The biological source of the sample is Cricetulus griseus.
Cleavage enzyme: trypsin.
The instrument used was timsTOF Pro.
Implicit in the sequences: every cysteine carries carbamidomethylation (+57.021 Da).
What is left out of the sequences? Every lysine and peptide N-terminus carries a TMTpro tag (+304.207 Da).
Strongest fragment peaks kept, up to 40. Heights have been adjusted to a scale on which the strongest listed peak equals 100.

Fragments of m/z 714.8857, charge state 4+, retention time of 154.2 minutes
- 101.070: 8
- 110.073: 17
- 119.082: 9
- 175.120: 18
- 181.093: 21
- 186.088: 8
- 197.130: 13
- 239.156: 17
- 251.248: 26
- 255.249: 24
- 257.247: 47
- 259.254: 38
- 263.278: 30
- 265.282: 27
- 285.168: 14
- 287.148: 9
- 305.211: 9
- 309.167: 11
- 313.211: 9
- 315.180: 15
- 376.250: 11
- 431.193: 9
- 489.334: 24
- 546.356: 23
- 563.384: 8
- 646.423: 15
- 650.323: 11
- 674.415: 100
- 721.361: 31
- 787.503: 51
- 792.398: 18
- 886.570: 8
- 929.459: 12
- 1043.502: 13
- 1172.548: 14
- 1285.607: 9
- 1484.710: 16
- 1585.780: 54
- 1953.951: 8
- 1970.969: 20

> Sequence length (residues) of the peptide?
The peptide is 24 residues long.

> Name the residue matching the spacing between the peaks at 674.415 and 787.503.
The difference is 113.088, which corresponds to leucine or isoleucine (L/I), residue mass 113.084.

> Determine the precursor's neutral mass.
2855.514 Da = 4 × (m/z − 1.00728).

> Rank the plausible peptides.
1. ALGQLVGSQLTQALENHAAAFQER 99%

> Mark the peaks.
175.120 y1, 650.323 y5, 721.361 y6, 792.398 y7, 929.459 y8, 1043.502 y9, 1172.548 y10, 1285.607 y11, 1484.710 y13, 1585.780 y14, 1970.969 y18, 376.250 b1, 489.334 b2, 546.356 b3, 674.415 b4, 787.503 b5, 886.570 b6, 1953.951 y18-NH3, 646.423 a4, 186.088 GQ internal, 101.070 immonium Q, 110.073 immonium H

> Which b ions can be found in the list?
b1, b2, b3, b4, b5 and b6.